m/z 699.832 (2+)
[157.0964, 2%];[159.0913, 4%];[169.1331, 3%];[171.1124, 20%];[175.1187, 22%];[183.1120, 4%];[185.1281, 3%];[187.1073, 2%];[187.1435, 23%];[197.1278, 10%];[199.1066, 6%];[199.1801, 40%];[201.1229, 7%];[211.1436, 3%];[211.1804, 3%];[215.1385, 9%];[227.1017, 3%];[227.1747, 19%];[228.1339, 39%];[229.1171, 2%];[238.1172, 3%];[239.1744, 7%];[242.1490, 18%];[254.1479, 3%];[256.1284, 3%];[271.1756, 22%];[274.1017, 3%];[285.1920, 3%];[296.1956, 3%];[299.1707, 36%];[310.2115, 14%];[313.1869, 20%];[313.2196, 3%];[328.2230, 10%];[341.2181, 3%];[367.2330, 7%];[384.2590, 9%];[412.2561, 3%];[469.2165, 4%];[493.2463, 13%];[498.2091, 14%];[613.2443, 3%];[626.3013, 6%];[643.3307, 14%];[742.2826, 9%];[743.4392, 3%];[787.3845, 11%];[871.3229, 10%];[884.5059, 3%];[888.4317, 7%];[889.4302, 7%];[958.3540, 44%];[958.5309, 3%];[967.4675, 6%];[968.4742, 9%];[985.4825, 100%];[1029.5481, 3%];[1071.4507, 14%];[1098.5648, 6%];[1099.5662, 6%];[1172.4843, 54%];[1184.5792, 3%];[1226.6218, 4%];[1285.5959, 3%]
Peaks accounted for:
  175.1187 y1
  498.2091 y3
  613.2443 y4
  742.2826 y5
  871.3229 y6
  958.3540 y7
  1071.4507 y8
  1172.4843 y9
  227.1747 b2
  328.2230 b3
  310.2115 b3-H2O
  199.1801 a2
Suggested sequence: IITLSEEDC[+57.0215]YR
Assignment confidence: 0.99
Modifications: carbamidomethylation on C9; Chemical formula: C59H95N15O22S; Explained intensity: 34%; Observed mass: 1397.649 Da; Residues the ladder does not order: C9-Y10
Probable co-eluting peptide: AVGALPTGSPGWQR/2 at m/z 698.87, with b2 171.1124, b3 228.1339, b4 299.1707, b5 412.2561, y5 643.3307, y7 787.3845, y8 888.4317, y9 985.4825, y10 1098.5648, y12 1226.6218

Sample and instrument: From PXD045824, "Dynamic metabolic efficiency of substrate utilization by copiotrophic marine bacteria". The study's record names Alteromonas macleodii and Ruegeria pomeroyi DSS-3. Sample details: strain: DSS-3; material: cells; medium: acetate. Proteolysis: trypsin. Spectra were acquired on Orbitrap Fusion.